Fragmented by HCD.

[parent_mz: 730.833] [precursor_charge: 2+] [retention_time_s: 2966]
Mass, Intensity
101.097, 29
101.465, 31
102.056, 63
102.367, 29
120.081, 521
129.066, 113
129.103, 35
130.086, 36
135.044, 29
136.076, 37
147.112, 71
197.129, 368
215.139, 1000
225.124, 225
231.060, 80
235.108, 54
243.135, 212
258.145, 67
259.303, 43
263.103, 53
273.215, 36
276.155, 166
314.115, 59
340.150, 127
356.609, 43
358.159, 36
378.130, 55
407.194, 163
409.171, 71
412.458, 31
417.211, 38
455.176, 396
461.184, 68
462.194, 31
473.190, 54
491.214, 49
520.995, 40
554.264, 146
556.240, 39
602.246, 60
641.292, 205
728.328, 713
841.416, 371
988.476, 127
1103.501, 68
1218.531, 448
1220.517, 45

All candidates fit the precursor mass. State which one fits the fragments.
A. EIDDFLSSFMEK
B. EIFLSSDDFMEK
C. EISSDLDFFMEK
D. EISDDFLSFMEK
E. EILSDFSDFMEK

The peptide is EIDDFLSSFMEK (A). Tally of matched b and y ions: 13 for A, 6 for B, 6 for C, 7 for D and 6 for E.

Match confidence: firm
Matched peaks: a1 at 102.056, Imm-F at 120.081, y1-H2O at 129.103, y1-NH3 at 130.086, y1 at 147.112, a2 at 215.139, b2-H2O at 225.124, DD internal at 231.060, SF internal at 235.108, b2 at 243.135, y2-H2O at 258.145, DF internal at 263.103, y2 at 276.155, b3-H2O at 340.150, b3 at 358.159, DDF internal at 378.130, y3 at 407.194, b4-H2O at 455.176, b4 at 473.190, IDDF internal at 491.214, y4 at 554.264, b5-H2O at 602.246, y5 at 641.292, y6 at 728.328, y7 at 841.416, y8 at 988.476, y9 at 1103.501, y10 at 1218.531